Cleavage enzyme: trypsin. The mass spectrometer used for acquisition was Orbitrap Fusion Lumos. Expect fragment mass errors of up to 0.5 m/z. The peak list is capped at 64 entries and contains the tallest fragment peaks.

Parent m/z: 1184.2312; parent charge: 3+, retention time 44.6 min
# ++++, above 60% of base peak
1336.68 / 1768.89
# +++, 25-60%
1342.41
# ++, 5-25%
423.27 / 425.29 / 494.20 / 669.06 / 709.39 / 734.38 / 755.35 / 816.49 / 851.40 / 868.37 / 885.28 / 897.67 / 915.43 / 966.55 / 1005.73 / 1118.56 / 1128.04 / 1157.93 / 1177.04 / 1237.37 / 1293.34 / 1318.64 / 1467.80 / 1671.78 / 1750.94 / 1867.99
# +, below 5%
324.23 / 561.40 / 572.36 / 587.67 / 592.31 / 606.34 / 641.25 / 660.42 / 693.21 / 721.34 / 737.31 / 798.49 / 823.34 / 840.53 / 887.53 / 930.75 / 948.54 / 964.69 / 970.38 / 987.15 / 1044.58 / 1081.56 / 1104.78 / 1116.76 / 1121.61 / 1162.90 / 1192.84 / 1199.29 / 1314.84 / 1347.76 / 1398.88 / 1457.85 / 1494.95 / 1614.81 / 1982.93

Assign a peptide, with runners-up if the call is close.
- FC[+57.0215]DAFNIPILTFEDVPGFMPGTDQEHNGIIR, probability 0.99

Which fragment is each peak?
y(5)+ (572.36), y(6)+ (709.39), y(8)+ (966.55), y(9)+ (1081.56), y(12)+ (1336.68), y(12)++ (669.06), y(13)+ (1467.80), y(13)++ (734.38), y(14)+ (1614.81), y(15)+ (1671.78), y(16)+ (1768.89), y(16)++ (885.28), y(17)+ (1867.99), y(18)+ (1982.93), y(22)++ (1237.37), y(24)++ (1342.41), y(25)++ (1398.88), b(3)+ (423.27), b(4)+ (494.20), b(5)+ (641.25), b(6)+ (755.35), b(7)+ (868.37), b(23)++ (1293.34), y(12)-H2O+ (1318.64), y(16)-H2O+ (1750.94), b(6)-H2O+ (737.31), b(7)-NH3+ (851.40)

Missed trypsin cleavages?
Missed sites: 0.

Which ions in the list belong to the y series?
y5, y6, y8, y9, y12, y13, y14, y15, y16, y17, y18, y22, y24 and y25.

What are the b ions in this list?
b3, b4, b5, b6, b7 and b23.